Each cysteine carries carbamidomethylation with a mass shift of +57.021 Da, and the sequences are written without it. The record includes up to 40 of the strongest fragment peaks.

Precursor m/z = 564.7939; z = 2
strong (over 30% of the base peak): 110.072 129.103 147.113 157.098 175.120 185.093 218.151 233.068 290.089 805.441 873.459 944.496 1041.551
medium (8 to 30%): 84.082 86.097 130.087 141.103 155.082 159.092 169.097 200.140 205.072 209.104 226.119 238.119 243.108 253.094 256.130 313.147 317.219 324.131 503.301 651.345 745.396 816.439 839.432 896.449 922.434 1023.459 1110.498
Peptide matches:
1) SPAGANQWVAK 99%
Calculated monoisotopic mass: 1127.5724 Da
Precursor error: +0.8 ppm
Intensity explained: 63%
Backbone bonds with an ion: 9 of 10
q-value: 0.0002
Measured neutral mass: 1127.573 Da
Annotation:
a2: 157.098
b2: 185.093
y8: 873.459
y9: 944.496
y10: 1041.551
y2: 218.151
y1-H2O: 129.103
y1: 147.113
b3: 256.130
y6: 745.396
PA internal: 169.097
imm K-NH3: 84.082
PA-CO internal: 141.103
y4: 503.301
y1-NH3: 130.087
y3: 317.219
b3-H2O: 238.119
imm W: 159.092
NQ internal: 243.108
y2-H2O: 200.140
PAG internal: 226.119
y7: 816.439

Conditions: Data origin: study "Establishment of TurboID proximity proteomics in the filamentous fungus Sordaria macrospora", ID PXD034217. Taxon: Sordaria macrospora. Proteins were cut into peptides with trypsin. Mass spectrometer used: Q Exactive HF. Fragment m/z values are singly charged equivalents where a charge could be assigned, and as recorded otherwise.